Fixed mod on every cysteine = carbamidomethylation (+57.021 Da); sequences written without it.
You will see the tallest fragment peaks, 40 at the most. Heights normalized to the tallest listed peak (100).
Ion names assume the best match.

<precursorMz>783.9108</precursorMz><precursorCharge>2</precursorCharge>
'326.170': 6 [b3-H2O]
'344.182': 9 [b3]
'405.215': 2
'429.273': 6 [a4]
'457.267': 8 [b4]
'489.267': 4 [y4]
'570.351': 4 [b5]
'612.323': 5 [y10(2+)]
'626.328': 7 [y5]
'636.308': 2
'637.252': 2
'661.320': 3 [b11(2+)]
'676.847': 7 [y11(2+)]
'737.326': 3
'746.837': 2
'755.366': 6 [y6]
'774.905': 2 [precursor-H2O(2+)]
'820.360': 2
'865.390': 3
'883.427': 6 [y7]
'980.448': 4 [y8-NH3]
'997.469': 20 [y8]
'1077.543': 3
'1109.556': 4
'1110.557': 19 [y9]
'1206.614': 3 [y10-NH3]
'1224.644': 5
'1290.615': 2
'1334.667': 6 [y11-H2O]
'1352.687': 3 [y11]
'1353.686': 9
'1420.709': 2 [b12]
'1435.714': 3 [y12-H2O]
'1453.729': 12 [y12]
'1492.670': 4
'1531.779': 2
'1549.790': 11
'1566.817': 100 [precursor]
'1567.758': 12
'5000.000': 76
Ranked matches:
* LTEIINQEHENVK | 99%
Elemental formula: C67H111N19O24 | Mass error: +1.3 ppm | Explained intensity: 63% | Cleavages seen: 11 of 12

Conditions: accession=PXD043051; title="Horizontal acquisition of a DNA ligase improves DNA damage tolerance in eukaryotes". The sample comes from Adineta vaga. The sample: material: whole animal soluble protein extract. The protease here was trypsin. Acquisition instrument: timsTOF Pro.